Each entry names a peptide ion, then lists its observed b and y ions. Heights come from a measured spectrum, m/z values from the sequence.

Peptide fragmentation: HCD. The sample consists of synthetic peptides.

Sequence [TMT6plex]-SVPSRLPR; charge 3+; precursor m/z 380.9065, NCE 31
385.256 260 <y3+>; 378.732 430 <b5++>; 363.224 430 <y6++>; 317.202 1000 <b1+>; 314.698 30 <y5++>; 272.172 520 <y2+>; 271.182 70 <y4++>; 193.132 30 <y3++>;
175.119 920 <y1+>; 136.589 20 <y2++>

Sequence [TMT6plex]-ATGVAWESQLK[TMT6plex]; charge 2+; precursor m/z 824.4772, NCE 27
1347.747 150 <y10+>; 1272.679 168 <b10+>; 1246.699 140 <y9+>; 1189.678 47 <y8+>; 1159.594 131 <b9+>; 1090.609 383 <y7+>; 1031.536 75 <b8+>; 1019.572 346 <y6+>;
944.504 355 <b7+>; 833.493 393 <y5+>; 815.461 1000 <b6+>; 704.450 570 <y4+>; 629.382 710 <b5+>; 617.418 159 <y3+>; 558.345 785 <b4+>; 489.360 383 <y2+>;
459.276 318 <b3+>; 402.255 439 <b2+>; 376.276 935 <y1+>; 301.207 607 <b1+>

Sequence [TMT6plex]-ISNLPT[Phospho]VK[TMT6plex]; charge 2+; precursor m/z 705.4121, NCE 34
980.538 30 <y6+>; 753.411 40 <y4+>; 657.413 1000 <b4+>; 544.329 620 <b3+>; 475.344 510 <y2+>; 430.286 210 <b2+>; 376.276 710 <y1+>; 343.254 570 <b1+>

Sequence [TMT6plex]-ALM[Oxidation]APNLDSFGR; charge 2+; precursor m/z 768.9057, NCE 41
976.485 150 <y9+>; 905.448 200 <y8+>; 843.460 30 <b6+>; 808.395 30 <y7+>; 694.352 40 <y6+>; 632.364 100 <b4+>; 581.268 70 <y5+>; 561.327 110 <b3+>;
466.241 1000 <y4+>; 453.227 10 <y8++>; 414.291 410 <b2+>; 379.209 90 <y3+>; 301.207 610 <b1+>; 232.140 60 <y2+>; 175.119 230 <y1+>

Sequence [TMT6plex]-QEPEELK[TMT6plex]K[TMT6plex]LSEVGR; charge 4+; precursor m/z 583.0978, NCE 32
986.578 60 <y13++>; 922.056 140 <y12++>; 842.409 110 <b5+>; 835.508 20 <b8++>; 809.009 30 <y10++>; 744.487 30 <y9++>; 719.091 580 <b13+++>; 713.367 150 <b4+>;
700.084 150 <b12+++>; 687.945 40 <y8++>; 667.061 710 <b11+++>; 660.367 60 <y6+>; 658.054 270 <y13+++>; 656.879 70 <b7++>; 624.047 80 <b10+++>; 615.040 1000 <y12+++>;
595.036 170 <b9+++>; 557.341 140 <b8+++>; 547.283 80 <y5+>; 539.675 320 <y10+++>; 509.316 50 <y7++>; 496.661 340 <y9+++>; 487.271 510 <b2+>; 460.251 20 <y4+>;
458.966 30 <y8+++>; 358.229 160 <b1+>; 331.209 290 <y3+>; 232.140 30 <y2+>; 175.119 210 <y1+>

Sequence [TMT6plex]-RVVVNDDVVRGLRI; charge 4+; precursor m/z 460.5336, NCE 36
677.894 20 <y12++>; 628.359 80 <y11++>; 578.825 140 <y10++>; 563.825 140 <b8++>; 521.804 40 <y9++>; 517.977 20 <b12+++>; 514.290 1000 <b7++>; 464.290 160 <y8++>;
461.275 180 <b10+++>; 458.309 80 <y4+>; 456.777 360 <b6++>; 406.777 400 <y7++>; 399.263 60 <b5++>; 342.242 20 <b4++>; 292.708 40 <b3++>; 193.639 60 <b1++>

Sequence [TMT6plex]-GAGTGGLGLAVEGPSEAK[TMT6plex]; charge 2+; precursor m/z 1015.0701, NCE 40
1671.911 20 <y16+>; 1653.865 10 <b17+>; 1582.827 30 <b16+>; 1513.842 20 <y14+>; 1456.821 10 <y13+>; 1453.785 10 <b15+>; 1399.799 10 <y12+>; 1286.715 70 <y11+>;
1269.700 60 <b13+>; 1229.694 40 <y10+>; 1212.679 160 <b12+>; 1116.610 120 <y9+>; 1083.636 220 <b11+>; 1045.573 140 <y8+>; 984.568 620 <b10+>; 946.504 270 <y7+>;
913.530 680 <b9+>; 817.462 630 <y6+>; 800.446 1000 <b8+>; 760.440 300 <y5+>; 743.425 420 <b7+>; 663.387 60 <y4+>; 630.341 680 <b6+>; 576.355 150 <y3+>;
573.319 260 <b5+>; 516.298 250 <b4+>; 447.313 530 <y2+>; 415.250 270 <b3+>; 376.276 560 <y1+>; 358.229 300 <b2+>; 287.192 320 <b1+>

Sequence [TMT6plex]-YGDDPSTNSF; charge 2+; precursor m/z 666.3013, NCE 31
1079.484 140 <b8+>; 965.441 140 <b7+>; 864.394 270 <b6+>; 777.362 90 <b5+>; 680.309 1000 <b4+>; 565.282 170 <b3+>; 393.234 40 <b1+>; 253.118 130 <y2+>;
166.086 130 <y1+>

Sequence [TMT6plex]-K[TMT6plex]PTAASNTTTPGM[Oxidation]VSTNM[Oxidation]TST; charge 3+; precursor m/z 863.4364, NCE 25
1431.821 70 <b10+>; 1258.529 40 <y12+>; 1191.606 30 <b19++>; 1157.481 270 <y11+>; 1141.082 100 <b18++>; 1067.564 180 <b17++>; 1010.543 210 <b16++>; 960.019 320 <b15++>;
916.503 590 <b14++>; 866.969 250 <b13++>; 856.372 40 <y8+>; 793.451 50 <b12++>; 757.303 60 <y7+>; 716.414 1000 <b10++>; 670.271 40 <y6+>; 665.890 230 <b9++>;
615.366 70 <b8++>; 587.428 40 <b1+>; 569.224 60 <y5+>; 564.843 60 <b7++>; 464.305 30 <b5++>; 455.181 60 <y4+>

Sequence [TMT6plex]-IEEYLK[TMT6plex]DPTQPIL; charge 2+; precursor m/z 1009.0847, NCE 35
1349.772 70 <b7+>; 1234.745 30 <b6+>; 1140.683 10 <y8+>; 943.537 30 <b12++>; 886.995 30 <b11++>; 877.487 60 <b5+>; 838.469 290 <b10++>; 774.440 140 <b9++>;
764.403 110 <b4+>; 723.916 20 <b8++>; 675.389 1000 <b7++>; 668.398 20 <y6+>; 627.387 10 <y9++>; 617.876 90 <b6++>; 601.339 130 <b3+>; 472.297 100 <b2+>;
343.254 130 <b1+>; 342.239 90 <y3+>; 245.186 50 <y2+>

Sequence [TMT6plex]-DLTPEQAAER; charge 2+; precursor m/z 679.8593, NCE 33
1184.600 263 <b9+>; 1055.557 211 <b8+>; 1014.521 579 <y9+>; 984.520 211 <b7+>; 913.483 211 <b6+>; 901.437 316 <y8+>; 800.390 790 <y7+>; 785.424 368 <b5+>;
574.294 211 <y5+>; 559.329 1000 <b3+>; 458.281 316 <b2+>; 446.236 105 <y4+>; 345.197 684 <b1+>; 175.119 737 <y1+>

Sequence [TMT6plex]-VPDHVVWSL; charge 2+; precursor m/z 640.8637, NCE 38
876.514 30 <b6+>; 777.446 70 <b5+>; 678.377 210 <b4+>; 575.316 30 <b8++>; 541.318 320 <b3+>; 438.761 100 <b6++>; 405.213 20 <y3+>; 389.226 360 <b5++>;
339.692 1000 <b4++>; 329.239 100 <b1+>; 219.134 20 <y2+>; 110.071 150 <imm(H)>

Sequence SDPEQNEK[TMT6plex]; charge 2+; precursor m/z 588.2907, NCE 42
876.462 320 <y5+>; 747.420 500 <y4+>; 619.361 1000 <y3+>; 505.318 560 <y2+>; 429.162 60 <b4+>; 376.276 940 <y1+>; 203.066 70 <b2+>

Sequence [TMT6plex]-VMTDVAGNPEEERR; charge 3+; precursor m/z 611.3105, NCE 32
1503.686 20 <y13+>; 1501.704 80 <b12+>; 1372.662 40 <b11+>; 1243.619 30 <b10+>; 1057.502 20 <y9+>; 1017.524 240 <b8+>; 986.465 50 <y8+>; 929.444 20 <y7+>;
903.481 200 <b7+>; 846.459 150 <b6+>; 829.406 220 <b13++>; 815.401 190 <y6+>; 775.422 300 <b5+>; 752.346 220 <y13++>; 718.348 30 <y5+>; 676.354 920 <b4+>;
636.302 40 <y11++>; 578.789 1000 <y10++>; 561.327 40 <b3+>; 529.255 80 <y9++>; 493.736 100 <y8++>; 465.225 80 <y7++>; 460.279 90 <b2+>; 408.204 350 <y6++>;
331.220 80 <y2+>; 329.239 120 <b1+>; 295.156 130 <y4++>; 230.635 140 <y3++>; 175.119 200 <y1+>; 166.114 540 <y2++>